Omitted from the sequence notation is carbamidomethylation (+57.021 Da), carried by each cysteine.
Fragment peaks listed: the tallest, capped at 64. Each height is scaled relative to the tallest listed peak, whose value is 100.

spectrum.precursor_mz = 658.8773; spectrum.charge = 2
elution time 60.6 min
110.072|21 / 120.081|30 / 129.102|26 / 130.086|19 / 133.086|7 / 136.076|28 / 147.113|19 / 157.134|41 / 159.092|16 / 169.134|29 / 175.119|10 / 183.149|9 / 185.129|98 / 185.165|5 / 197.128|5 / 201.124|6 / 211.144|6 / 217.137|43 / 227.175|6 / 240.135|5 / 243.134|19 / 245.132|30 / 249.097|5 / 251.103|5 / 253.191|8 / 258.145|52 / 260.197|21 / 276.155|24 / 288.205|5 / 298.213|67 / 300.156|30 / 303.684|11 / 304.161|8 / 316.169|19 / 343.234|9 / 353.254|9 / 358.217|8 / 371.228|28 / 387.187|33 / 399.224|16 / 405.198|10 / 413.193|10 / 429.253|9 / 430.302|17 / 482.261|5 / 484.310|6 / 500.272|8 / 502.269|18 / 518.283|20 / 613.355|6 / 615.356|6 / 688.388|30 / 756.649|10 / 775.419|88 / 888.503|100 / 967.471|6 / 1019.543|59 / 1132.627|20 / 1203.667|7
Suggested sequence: LALMLSGLIEEK (firm)
Molecular formula: C59H105N13O18S
Calculated mass: 1315.7421 Da
Precursor mass error: -1.6 ppm
Matched intensity: 70%
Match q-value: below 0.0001
Measured neutral mass: 1315.740 Da
Stretches of unproven order: G7-L8
Peak labels: {"129.10": "y1-H2O", "130.09": "y1-NH3", "147.11": "y1", "157.13": "a2", "185.13": "b2", "201.12": "int. LS", "217.14": "int. LM-CO", "227.18": "int. LI", "243.13": "int. IE", "245.13": "int. LM", "258.15": "y2-H2O", "276.16": "y2", "298.21": "b3", "316.17": "int. ALM", "358.22": "int. LML", "371.23": "int. LSGL", "387.19": "y3-H2O", "405.20": "y3", "429.25": "b4", "500.27": "y4-H2O", "518.28": "y4", "613.36": "y5-H2O", "688.39": "y6", "775.42": "y7", "888.50": "y8", "1019.54": "y9", "1132.63": "y10", "1203.67": "y11"}

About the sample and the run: Monoclonal antibodies were used to immunoprecipitate their target proteins from cell culture extracts, maize or zebrafish tissue lysates. The specific bands, identified by comparison with a negative antibody control on SDS-PAGE and Western blot, were excised and analysed by LC-MS/MS to identify the antigen. Experimental condition: material: SDS-PAGE gel band of immunoprecipitate; treatment: immunoprecipitation with monoclonal antibody; extract: antibody pull-down, in-gel digest. Enzyme used for proteolysis: trypsin. The experiment used HCD for fragmentation.